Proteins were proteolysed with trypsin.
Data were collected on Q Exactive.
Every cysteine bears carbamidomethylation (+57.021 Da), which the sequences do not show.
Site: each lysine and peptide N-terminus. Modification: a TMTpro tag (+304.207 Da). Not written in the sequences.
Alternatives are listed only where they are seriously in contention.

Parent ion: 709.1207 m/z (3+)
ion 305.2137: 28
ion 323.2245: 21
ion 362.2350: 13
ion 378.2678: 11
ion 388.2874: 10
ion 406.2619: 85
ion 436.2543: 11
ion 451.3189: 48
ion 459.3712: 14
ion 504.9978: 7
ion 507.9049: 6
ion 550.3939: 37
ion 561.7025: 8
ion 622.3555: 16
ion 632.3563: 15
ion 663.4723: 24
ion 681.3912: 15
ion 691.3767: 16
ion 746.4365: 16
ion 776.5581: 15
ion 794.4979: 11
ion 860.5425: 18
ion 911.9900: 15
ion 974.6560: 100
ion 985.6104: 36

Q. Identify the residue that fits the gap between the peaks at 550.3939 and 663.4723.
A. The spacing comes out at 113.0784. That corresponds to leucine or isoleucine (L/I), residue mass 113.0841.

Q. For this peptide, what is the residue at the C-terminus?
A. The residue is lysine (K).

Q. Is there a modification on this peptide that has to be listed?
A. The answer is no.

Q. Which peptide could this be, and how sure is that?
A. TPESKPTILVK
Conf.: 99%
Not ruled out: none

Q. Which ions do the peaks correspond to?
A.
- whole tag, 305.2137
- a1, 378.2678
- b1, 406.2619
- y1, 451.3189
- y2, 550.3939
- b3, 632.3563
- y3, 663.4723
- internal-PESK, 746.4365
- y4, 776.5581
- y10++, 860.5425
- y6, 974.6560

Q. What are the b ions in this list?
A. b1 and b3.

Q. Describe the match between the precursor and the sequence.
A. The calculated m/z is 709.1186, so the error is +3.0 ppm.